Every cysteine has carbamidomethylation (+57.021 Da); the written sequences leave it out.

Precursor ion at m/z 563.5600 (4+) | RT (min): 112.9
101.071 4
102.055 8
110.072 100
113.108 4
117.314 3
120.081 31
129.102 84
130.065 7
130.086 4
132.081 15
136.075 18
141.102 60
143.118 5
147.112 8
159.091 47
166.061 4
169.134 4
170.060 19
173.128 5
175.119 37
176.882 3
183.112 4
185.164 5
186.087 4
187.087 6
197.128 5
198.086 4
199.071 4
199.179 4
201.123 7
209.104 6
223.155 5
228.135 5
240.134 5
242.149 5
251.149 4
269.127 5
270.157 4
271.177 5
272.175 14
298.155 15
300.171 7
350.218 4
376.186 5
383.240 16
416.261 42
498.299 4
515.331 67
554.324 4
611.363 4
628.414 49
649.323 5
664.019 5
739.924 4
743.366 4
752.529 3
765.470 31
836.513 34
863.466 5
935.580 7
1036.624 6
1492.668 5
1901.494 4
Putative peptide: IWKN[+0.9840]TEKENATVAHLVGALR
Posterior probability: 90%
Calculated monoisotopic mass: 2250.2121 Da | Share of listed intensity explained: 58% | Protein match: FAS-associated death domain protein (FADD, Q13158) | Location: 147-166 | Taxon: Homo sapiens | Observed mass: 2250.211 Da
Ions assigned: imm E at 102.055, imm H at 110.072, imm W at 159.091, int TV-CO at 173.128, y1 at 175.119, int TV-H2O at 183.112, int NA at 186.087, int TV at 201.123, int AH at 209.104, int HL-CO at 223.155, int VGA at 228.135, int GAL at 242.149, int HL at 251.149, y2-NH3 at 271.177, a2 at 272.175, b2 at 300.171, int HLV at 350.218, y7^2 at 383.240, y4 at 416.261, y5-NH3 at 498.299, y5 at 515.331, y6 at 628.414, y14^2 at 739.924, y7 at 765.470, y8 at 836.513, y9 at 935.580, y10 at 1036.624

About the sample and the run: The specimen is from Homo sapiens. Cleaved with trypsin. Peptide fragmentation: HCD.